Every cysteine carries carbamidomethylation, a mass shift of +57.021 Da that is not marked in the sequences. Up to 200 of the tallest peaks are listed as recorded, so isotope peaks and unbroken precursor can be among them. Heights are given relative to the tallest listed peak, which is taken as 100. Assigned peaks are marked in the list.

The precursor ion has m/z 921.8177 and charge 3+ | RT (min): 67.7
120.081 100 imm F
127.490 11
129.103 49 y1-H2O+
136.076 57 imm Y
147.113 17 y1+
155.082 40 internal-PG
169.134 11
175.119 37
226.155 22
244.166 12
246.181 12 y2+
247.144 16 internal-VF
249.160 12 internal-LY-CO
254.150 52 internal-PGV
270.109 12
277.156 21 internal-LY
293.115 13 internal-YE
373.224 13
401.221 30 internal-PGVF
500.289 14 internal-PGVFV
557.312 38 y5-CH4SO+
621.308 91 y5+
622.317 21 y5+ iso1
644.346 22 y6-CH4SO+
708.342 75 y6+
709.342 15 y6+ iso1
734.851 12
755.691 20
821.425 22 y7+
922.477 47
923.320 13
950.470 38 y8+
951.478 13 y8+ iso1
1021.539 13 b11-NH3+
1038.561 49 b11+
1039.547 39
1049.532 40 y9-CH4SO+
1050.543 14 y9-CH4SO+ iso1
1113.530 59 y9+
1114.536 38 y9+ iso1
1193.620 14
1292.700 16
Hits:
#1 VANGLLGDQGLPGVFVLYELSPM(+15.99)MVK [uncertain]
#2 VANGLLGDQGLPGVFVLYELSPMM(+15.99)VK [outside chance]
Taxon: Homo sapiens

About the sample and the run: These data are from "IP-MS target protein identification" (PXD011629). Experimental condition: material: SDS-PAGE gel band of immunoprecipitate; treatment: immunoprecipitation with monoclonal antibody; extract: antibody pull-down, in-gel digest. The protease here was trypsin. Peptides were fragmented with HCD.